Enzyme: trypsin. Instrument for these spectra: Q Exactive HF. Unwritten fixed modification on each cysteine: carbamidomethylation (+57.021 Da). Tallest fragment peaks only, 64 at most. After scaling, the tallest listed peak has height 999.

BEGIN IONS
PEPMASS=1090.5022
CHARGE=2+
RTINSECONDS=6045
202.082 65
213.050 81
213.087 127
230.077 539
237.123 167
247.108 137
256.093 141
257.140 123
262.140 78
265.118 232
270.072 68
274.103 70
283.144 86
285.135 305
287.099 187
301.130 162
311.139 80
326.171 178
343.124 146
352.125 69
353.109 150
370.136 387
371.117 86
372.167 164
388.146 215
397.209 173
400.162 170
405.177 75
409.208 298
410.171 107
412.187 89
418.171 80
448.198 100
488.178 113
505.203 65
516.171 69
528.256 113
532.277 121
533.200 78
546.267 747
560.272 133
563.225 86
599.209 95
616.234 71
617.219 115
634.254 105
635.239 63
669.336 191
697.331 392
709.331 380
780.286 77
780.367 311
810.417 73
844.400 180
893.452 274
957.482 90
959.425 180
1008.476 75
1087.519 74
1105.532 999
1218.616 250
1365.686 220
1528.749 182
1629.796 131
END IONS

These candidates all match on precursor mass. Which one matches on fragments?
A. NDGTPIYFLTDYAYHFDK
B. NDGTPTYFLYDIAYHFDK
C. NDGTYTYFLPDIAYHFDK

C, sequence NDGTYTYFLPDIAYHFDK.

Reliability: 0.99
Peak assignments: a2 (202.082) | b2-NH3 (213.050) | internal-PD (213.087) | b2 (230.077) | internal-TY-CO (237.123) | internal-TY-H2O (247.108) | internal-DGT-H2O (256.093) | internal-HF-CO (257.140) | y2 (262.140) | internal-TY (265.118) | b3-NH3 (270.072) | internal-DGT (274.103) | internal-YF-CO (283.144) | internal-HF (285.135) | b3 (287.099) | internal-YH (301.130) | internal-YF (311.139) | internal-LPD (326.171) | b4-H2O (370.136) | b4-NH3 (371.117) | internal-AYH (372.167) | b4 (388.146) | internal-PDIA (397.209) | internal-HFD (400.162) | y3 (409.208) | internal-TYF (412.187) | internal-YHF (448.198) | y4-H2O (528.256) | b5-H2O (533.200) | y4 (546.267) | internal-PDIAY (560.272) | internal-YHFD (563.225) | internal-PDIAYH (697.331) | y5 (709.331) | y6 (780.367) | y7 (893.452) | y8 (1008.476) | y9-H2O (1087.519) | y9 (1105.532) | y10 (1218.616) | y11 (1365.686) | y12 (1528.749) | y13 (1629.796)